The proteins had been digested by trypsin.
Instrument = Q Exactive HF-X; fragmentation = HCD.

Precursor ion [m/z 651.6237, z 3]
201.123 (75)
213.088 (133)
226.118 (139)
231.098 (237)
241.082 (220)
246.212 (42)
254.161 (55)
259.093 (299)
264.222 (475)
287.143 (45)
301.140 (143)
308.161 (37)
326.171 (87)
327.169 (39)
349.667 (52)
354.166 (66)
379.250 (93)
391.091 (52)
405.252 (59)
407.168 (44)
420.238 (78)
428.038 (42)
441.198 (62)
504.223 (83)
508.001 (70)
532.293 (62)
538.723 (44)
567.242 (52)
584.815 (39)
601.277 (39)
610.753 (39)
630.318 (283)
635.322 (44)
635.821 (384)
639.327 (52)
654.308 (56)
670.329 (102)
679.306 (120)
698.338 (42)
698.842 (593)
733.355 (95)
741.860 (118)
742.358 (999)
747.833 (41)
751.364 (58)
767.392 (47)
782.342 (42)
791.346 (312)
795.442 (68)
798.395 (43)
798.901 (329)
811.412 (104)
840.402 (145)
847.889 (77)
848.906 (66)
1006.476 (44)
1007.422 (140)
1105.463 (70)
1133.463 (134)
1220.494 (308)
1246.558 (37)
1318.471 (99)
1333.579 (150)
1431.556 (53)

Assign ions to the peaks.
  264.222 y2 +IK[Label:2H(4)]
  379.250 y3 +D
  654.308 y5 +C[Carbamidomethyl]D
  767.392 y6 +I
  635.821 y10^2
  747.833 y12^2 +GS[Phospho]
  791.346 y13^2 +S
  847.889 y14^2 +I
  259.093 b2 +EE
  246.212 y2-H2O
  670.329 y11-H3PO4^2
  698.842 y12-H3PO4^2
  742.358 y13-H3PO4^2
  782.342 y13-H2O^2
  798.901 y14-H3PO4^2
  241.082 b2-H2O
  354.166 b3-H2O
  441.198 b4-H2O
  231.098 a2
  201.123 internal IS
  391.091 internal C[Carbamidomethyl]DD

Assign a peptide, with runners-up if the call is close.
EEISGS[Phospho]PER[Label:13C(6)]DIC[Carbamidomethyl]DDIK[Label:2H(4)] [99%]

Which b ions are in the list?
b2.

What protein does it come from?
GON-4-like protein (GON4L, Q3T8J9), residues 1334 to 1349.

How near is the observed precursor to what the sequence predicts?
The calculated m/z equals 651.6233; accordingly, the error equals +0.7 ppm.